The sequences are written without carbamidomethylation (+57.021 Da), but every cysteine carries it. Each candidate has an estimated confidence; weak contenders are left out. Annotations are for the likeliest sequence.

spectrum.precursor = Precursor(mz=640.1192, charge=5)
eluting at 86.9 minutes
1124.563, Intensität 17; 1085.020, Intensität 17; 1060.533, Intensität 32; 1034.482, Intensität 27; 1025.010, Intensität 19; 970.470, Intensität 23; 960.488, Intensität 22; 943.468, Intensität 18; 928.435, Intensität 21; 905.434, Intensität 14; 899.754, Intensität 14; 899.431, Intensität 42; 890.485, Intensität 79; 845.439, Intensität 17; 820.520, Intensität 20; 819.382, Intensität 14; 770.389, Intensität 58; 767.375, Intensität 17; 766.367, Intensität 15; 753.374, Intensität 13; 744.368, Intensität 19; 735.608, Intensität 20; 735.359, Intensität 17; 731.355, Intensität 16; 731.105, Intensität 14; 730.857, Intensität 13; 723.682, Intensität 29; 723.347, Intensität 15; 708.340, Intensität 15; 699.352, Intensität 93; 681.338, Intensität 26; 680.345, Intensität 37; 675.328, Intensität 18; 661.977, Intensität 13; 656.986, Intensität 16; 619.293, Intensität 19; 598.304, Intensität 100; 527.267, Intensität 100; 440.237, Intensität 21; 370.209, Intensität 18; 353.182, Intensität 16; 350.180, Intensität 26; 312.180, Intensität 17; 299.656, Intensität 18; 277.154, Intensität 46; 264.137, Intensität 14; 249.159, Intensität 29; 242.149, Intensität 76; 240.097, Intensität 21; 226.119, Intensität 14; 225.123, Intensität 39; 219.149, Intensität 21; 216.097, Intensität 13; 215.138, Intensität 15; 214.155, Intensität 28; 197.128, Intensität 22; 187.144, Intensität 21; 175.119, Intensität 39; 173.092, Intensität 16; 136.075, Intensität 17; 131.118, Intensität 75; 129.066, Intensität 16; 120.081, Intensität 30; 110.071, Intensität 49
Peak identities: 110.071 immonium H, 173.092 int(AT), 175.119 y1, 214.155 a2, 216.097 int(SQ), 225.123 b2-NH3, 242.149 b2, 264.137 y4++, 299.656 y5++, 312.180 y2, 350.180 y6++, 353.182 b3-NH3, 370.209 b3, 440.237 y3, 527.267 y4, 598.304 y5, 675.328 y12++, 681.338 y6-H2O, 699.352 y6, 744.368 y13-H2O++, 753.374 y13++, 770.389 y7, 845.439 y15++, 899.431 y8, 905.434 y24+++, 960.488 y17++, 970.470 y9, 1025.010 y18++, 1060.533 y19++, 1124.563 y20++
Possible identities:
#1 IQQLEEAHQAETEALRHELAEATASQHR (99%)
PTMs: none
Elemental formula: C133H214N44O48
Precursor mass error: -1.9 ppm
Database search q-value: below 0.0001
Protein: Nuclear mitotic apparatus protein 1 (Numa1, E9Q7G0)
Neutral mass: 3195.560 Da

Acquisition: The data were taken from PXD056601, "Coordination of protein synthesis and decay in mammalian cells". Material from Mus musculus was analysed. Digested with trypsin. Fragmentation was carried out by HCD, with Orbitrap Exploris 480 as the instrument.